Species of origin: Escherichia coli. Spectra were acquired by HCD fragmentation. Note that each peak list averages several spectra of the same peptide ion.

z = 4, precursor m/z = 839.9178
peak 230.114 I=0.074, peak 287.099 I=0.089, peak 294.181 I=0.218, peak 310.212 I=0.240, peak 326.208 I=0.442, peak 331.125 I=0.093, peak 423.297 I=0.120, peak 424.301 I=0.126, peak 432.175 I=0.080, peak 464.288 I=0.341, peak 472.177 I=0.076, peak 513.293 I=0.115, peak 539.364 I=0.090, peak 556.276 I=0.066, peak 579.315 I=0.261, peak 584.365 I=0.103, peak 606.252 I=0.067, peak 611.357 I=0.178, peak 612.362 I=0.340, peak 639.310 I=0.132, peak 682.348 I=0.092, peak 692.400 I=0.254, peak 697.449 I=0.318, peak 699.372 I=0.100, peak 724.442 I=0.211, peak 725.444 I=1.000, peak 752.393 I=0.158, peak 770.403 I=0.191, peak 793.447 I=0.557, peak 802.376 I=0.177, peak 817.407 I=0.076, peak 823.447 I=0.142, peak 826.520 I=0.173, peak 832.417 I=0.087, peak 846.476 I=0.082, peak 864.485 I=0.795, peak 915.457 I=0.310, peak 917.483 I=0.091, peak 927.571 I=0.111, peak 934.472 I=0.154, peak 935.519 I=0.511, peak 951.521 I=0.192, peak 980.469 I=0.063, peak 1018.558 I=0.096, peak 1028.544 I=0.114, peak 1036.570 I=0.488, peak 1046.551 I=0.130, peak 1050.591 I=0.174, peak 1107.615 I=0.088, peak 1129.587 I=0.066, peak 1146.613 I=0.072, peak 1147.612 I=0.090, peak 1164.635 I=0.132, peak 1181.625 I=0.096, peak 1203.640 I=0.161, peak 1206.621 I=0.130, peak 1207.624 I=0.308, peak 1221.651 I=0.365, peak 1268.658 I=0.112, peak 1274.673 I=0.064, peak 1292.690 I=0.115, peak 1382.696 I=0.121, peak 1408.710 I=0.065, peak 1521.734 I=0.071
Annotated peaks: 294.181 -> y2, 464.288 -> y4, 579.315 -> y5, 692.400 -> y6, 793.447 -> y7, 864.485 -> y8, 935.519 -> y9, 1036.570 -> y10, 1107.615 -> y11, 1164.635 -> y12, 1221.651 -> y13, 1292.690 -> y14, 699.372 -> b7, 770.403 -> b8, 1046.551 -> b10, 1147.612 -> b11, 846.476 -> y8-H2O, 1018.558 -> y10-H2O, 1146.613 -> y12-H2O, 1203.640 -> y13-H2O, 1274.673 -> y14-H2O, 310.212 -> b3-H2O, 682.348 -> b7-NH3, 752.393 -> b8-H2O, 915.457 -> b9-H2O, 1028.544 -> b10-H2O, 1129.587 -> b11-H2O, 230.114 -> internal-GAT, 287.099 -> internal-DGN, 331.125 -> internal-TND, 432.175 -> internal-TTND
Peptide matches:
1) ITIGGQEAYLTSDGNLTTNDAGGATAATLDGLFK (near certain)
Intensity explained: 53% | Backbone bonds with an ion: 16 of 33